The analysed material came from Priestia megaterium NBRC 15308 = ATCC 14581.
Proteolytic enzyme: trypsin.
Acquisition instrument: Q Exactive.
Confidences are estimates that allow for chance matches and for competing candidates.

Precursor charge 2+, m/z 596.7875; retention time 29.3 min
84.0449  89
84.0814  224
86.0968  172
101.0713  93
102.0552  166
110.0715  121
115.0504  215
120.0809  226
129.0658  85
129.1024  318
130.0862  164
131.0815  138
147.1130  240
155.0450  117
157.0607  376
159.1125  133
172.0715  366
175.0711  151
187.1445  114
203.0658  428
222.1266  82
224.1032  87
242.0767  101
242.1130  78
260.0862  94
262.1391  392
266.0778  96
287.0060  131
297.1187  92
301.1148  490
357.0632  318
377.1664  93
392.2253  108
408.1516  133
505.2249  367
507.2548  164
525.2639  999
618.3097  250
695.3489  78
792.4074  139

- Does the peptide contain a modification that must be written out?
  Negative.

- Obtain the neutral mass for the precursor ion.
  A neutral mass of 1191.560 Da follows from (m/z − 1.00728) × 2.

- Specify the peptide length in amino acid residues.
  A total of 12 residues.

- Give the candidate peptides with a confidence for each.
  SDGTTILGADDK
Confidence in the match: 99%

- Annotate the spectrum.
  K-NH3 immonium = 84.0814; L/I immonium = 86.0968; y1-H2O = 129.1024; y1-NH3 = 130.0862; y1 = 147.1130; a2 = 175.0711; b2 = 203.0658; b3-H2O = 242.0767; b3 = 260.0862; y2 = 262.1391; y3 = 377.1664; y5 = 505.2249; y6 = 618.3097

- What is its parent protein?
  Peptidase M20/M25/M40 family protein (BG04_1342, A0A0B6ASG8), residues 98 to 109.

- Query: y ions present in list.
  y1, y2, y3, y5 and y6.

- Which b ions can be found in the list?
  b2 and b3.